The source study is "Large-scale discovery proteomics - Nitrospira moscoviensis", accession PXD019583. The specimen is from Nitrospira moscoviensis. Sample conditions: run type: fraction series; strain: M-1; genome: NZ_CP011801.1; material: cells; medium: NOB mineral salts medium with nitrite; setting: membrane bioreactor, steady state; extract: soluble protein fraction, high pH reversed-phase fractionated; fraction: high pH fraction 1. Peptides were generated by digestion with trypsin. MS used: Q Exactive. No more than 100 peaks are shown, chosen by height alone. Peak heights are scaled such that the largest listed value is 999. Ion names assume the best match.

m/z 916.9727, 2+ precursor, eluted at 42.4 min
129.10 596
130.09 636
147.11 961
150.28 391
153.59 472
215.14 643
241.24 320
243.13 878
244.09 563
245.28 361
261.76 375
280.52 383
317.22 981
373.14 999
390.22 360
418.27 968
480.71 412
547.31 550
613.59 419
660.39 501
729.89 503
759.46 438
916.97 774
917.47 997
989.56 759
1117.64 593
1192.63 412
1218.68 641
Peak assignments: 147.11 -> y1; 317.22 -> y3; 418.27 -> y4; 547.31 -> y5; 660.39 -> y6; 759.46 -> y7; 989.56 -> y9; 1117.64 -> y10; 1218.68 -> y11; 243.13 -> b2; 129.10 -> y1-H2O; 130.09 -> y1-NH3; 729.89 -> y13-NH3++; 215.14 -> a2; 916.97 -> precursor++; 244.09 -> internal-DQ; 373.14 -> internal-EDQ; 917.47 -> precursor++ M+1
Top candidate: LEDQETKTEVLETGIK, probability 99%
Elemental formula: C78H133N19O31 | Precursor mass error: -5.8 ppm | Share of listed intensity explained: 77% | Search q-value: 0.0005 | Source protein: ATP synthase subunit beta (atpD, A0A0K2G7Z8) | Organism: Nitrospira moscoviensis | Neutral mass: 1831.931 Da